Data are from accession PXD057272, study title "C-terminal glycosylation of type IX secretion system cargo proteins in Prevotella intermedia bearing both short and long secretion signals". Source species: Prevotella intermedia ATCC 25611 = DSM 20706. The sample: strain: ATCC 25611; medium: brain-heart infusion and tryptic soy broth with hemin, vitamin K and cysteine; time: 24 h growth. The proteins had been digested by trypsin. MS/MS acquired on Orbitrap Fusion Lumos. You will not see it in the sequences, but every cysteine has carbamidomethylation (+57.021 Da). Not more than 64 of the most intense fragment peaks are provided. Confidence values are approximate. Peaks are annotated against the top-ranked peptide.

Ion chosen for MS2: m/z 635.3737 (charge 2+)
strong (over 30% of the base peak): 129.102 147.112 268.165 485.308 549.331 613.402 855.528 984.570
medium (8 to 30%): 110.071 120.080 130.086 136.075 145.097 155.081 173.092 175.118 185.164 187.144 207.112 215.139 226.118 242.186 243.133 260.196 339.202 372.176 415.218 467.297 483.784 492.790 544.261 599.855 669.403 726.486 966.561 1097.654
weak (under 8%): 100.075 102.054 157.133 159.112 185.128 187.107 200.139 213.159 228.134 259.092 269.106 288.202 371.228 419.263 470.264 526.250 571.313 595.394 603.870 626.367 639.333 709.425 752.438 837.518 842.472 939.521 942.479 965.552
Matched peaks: 147.112: y1 | 260.196: y2 | 485.308: y4 | 613.402: y5 | 726.486: y6 | 855.528: y7 | 984.570: y8 | 492.790: y8²⁺ | 1097.654: y9 | 549.331: y9²⁺ | 599.855: y10²⁺ | 173.092: b2 | 415.218: b4 | 544.261: b5 | 129.102: y1-H2O | 130.086: y1-NH3 | 242.186: y2-H2O | 371.228: y3-NH3 | 467.297: y4-H2O | 837.518: y7-H2O | 419.263: y7-H2O²⁺ | 966.561: y8-H2O | 483.784: y8-H2O²⁺ | 155.081: b2-H2O | 268.165: b3-H2O | 526.250: b5-H2O | 639.333: b6-H2O | 145.097: a2 | 626.367: precursor-H2O²⁺ | 187.144: TL-CO internal | 215.139: TL internal | 226.118: PQ internal | 243.133: LE internal | 259.092: EE internal | 339.202: PQL internal | 372.176: LEE internal | 102.054: Imm-E
Candidate peptides: {"ATLEELKPQLK": 0.99}
Modified residues: none | Chemical formula: C57H100N14O18 | Monoisotopic mass: 1268.7340 Da | Error: -0.9 ppm | Matched intensity: 78% | Backbone bonds with an ion: 9 of 10 | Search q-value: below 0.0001